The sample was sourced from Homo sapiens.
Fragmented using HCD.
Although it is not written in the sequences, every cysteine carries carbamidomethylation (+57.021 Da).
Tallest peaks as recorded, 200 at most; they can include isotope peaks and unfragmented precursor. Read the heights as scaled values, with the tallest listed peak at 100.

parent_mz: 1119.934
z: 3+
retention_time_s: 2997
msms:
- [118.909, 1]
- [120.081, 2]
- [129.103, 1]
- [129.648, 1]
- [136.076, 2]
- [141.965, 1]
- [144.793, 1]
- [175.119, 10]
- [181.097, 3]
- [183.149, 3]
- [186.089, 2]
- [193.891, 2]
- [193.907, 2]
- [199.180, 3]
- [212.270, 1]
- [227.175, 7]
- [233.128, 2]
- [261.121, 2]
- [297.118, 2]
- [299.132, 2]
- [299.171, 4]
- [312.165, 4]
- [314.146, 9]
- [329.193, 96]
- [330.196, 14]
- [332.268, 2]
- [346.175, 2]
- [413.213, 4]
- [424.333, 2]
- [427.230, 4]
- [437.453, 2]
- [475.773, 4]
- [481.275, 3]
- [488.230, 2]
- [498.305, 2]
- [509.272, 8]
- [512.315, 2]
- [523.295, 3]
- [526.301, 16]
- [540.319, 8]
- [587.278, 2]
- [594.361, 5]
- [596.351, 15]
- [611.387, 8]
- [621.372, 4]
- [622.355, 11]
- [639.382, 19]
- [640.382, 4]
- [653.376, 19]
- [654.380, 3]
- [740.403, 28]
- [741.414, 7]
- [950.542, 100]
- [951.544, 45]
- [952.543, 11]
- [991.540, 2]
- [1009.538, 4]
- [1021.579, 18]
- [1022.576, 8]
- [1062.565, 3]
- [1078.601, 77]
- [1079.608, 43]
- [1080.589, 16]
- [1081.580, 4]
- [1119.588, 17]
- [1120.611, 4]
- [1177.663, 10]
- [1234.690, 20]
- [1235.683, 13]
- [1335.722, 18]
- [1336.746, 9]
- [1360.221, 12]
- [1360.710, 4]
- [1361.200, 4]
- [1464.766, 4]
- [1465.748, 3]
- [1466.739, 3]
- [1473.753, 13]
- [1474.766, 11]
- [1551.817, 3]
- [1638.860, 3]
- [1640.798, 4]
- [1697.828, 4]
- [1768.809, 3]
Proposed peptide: KLVMGIPTFGRSFTLASSETGVGAPISGPGIPGR (90%)
Modified residues: none | Explained intensity: 68% | Cleavages seen: 14 of 33 | Protein match: Chitinase-3-like protein 1 (CHI3L1, P36222) | Protein positions: 253-286 | Taxon: Homo sapiens
Assigned peaks:
120.081	immonium F
175.119	y1
312.165	y3-17
329.193	y3
330.196	y3 iso1
346.175	int. PTF
475.773	y10^2
509.272	int. PISGPG
596.351	y6
653.376	y7
654.380	y7 iso1
740.403	y8
950.542	y10
951.544	y10 iso1
952.543	y10 iso2
1021.579	y11
1022.576	y11 iso1
1062.565	b20^2
1078.601	y12
1079.608	y12 iso1
1177.663	y13
1234.690	y14
1235.683	y14 iso1
1335.722	y15
1464.766	y16
1551.817	y17
1638.860	y18